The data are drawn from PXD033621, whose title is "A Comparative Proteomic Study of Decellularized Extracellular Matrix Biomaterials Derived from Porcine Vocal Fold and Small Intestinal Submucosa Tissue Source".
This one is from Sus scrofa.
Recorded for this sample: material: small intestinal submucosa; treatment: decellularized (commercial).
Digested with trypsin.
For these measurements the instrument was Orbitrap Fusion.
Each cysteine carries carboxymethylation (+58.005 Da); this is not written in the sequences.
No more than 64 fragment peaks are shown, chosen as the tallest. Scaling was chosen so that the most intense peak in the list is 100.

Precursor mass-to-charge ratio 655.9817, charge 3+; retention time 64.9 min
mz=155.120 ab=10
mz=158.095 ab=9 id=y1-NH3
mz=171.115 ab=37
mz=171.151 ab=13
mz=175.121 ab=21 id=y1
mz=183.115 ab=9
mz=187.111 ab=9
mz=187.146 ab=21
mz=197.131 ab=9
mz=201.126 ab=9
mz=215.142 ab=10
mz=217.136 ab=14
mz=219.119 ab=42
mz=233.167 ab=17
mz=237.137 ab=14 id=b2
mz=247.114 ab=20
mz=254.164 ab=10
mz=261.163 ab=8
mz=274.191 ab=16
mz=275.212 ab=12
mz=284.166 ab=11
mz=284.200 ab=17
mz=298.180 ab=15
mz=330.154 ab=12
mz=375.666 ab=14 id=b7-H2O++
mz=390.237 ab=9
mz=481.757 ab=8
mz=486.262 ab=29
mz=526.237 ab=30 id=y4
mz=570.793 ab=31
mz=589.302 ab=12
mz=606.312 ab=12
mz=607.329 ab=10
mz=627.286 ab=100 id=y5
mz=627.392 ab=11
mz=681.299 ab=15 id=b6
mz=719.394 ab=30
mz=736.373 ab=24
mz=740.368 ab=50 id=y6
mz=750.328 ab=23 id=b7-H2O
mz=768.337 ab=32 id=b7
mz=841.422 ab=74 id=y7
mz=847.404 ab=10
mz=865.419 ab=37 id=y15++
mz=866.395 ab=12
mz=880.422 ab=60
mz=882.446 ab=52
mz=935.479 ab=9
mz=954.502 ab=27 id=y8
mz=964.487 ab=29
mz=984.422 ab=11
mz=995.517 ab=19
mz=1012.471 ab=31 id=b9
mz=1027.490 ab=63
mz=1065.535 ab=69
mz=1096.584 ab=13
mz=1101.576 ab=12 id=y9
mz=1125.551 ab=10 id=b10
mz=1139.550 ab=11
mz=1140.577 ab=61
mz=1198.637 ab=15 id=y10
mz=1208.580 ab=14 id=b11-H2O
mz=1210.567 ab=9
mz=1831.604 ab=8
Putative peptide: VHSENNSPFLTITSM(+31.99)TR (confidence 85%); else something unlisted (confidence 15%)
PTMs: dioxidation on M15
Chemical formula: C82H132N24O30S
Theoretical neutral mass: 1964.9262 Da
Precursor error: -1.5 ppm
Explained intensity: 36%
Backbone bonds with an ion: 10 of 16